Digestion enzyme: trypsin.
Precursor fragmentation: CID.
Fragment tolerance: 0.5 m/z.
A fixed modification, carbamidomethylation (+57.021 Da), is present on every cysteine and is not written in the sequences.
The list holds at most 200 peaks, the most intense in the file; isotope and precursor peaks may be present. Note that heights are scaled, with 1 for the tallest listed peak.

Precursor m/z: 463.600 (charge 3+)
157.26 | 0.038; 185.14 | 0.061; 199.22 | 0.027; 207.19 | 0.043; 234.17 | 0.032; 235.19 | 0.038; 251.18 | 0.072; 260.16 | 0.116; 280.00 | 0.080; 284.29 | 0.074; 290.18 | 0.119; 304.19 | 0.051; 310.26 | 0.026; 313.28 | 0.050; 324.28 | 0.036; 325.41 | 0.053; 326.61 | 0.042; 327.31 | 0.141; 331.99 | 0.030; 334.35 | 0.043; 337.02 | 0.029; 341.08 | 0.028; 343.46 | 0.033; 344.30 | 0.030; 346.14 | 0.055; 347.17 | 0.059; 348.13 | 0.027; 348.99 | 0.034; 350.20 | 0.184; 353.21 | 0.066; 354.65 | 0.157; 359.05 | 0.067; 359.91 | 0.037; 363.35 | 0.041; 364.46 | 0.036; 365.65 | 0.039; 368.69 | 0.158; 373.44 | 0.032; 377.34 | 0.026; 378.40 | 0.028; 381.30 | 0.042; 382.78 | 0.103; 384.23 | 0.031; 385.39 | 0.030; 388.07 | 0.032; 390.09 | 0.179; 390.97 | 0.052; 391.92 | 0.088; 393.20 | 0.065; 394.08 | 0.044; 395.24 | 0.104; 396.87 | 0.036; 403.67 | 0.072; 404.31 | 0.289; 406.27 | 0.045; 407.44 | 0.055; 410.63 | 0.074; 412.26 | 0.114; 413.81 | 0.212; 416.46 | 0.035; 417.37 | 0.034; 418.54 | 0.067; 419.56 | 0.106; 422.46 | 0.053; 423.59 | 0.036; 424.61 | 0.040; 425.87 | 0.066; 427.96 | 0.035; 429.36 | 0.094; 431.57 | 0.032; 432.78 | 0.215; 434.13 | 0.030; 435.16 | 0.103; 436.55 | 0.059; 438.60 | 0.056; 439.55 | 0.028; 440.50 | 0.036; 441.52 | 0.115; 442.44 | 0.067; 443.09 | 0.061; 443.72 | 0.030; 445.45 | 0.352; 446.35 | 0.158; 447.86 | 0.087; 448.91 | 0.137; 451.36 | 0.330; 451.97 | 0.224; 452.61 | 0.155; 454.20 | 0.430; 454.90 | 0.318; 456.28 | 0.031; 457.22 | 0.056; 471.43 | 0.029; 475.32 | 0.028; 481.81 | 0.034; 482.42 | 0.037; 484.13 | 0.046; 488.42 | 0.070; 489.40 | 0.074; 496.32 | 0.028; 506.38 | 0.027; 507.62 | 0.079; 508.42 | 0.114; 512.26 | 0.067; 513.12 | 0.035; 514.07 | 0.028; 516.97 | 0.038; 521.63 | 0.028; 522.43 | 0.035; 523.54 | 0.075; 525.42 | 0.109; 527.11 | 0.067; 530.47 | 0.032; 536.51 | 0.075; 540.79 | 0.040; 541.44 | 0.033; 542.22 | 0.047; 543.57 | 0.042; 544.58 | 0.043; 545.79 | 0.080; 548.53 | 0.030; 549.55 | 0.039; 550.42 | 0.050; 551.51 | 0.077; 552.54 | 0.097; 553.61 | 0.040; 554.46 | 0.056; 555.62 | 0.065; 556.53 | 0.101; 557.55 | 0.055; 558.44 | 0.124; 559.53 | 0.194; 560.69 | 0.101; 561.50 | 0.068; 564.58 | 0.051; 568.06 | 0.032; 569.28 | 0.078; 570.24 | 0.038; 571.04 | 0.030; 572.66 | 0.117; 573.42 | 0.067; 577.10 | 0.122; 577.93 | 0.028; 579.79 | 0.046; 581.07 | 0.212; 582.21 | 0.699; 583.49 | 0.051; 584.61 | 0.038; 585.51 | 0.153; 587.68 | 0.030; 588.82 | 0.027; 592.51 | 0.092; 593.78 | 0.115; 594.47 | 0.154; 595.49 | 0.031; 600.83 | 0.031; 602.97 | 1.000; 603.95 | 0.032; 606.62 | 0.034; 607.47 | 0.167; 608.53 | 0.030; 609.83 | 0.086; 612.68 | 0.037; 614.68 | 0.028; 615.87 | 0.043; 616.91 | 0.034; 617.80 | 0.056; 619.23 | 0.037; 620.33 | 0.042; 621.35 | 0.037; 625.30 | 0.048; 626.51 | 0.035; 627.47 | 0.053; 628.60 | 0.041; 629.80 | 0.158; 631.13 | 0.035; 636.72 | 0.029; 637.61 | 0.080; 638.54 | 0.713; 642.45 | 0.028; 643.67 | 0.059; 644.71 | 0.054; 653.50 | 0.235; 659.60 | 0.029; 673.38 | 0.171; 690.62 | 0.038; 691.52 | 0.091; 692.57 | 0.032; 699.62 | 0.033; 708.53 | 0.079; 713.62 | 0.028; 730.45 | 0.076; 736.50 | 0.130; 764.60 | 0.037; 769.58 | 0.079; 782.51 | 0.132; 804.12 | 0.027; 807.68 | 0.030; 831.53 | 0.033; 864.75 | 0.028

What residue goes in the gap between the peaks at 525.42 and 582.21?
Observed difference: 56.79. Matching residue: glycine (G). Residue mass: 57.02.

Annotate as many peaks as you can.
412.26 [y3] | 525.42 [y4] | 582.21 [y5] | 653.50 [y6] | 327.31 [y6++] | 782.51 [y7] | 391.92 [y7++] | 441.52 [y8++] | 508.42 [b4] | 607.47 [b5] | 736.50 [b6] | 368.69 [b6++] | 404.31 [b7++] | 395.24 [b3 or y3-NH3] | 608.53 [b5 isotope]

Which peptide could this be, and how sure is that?
VR(+10)EIVEAGLQEK(+8) - 0.99

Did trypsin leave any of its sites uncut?
No site was missed.

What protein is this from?
Ribonuclease J 2 (rnj2, Q99UJ7), residues 510 to 521.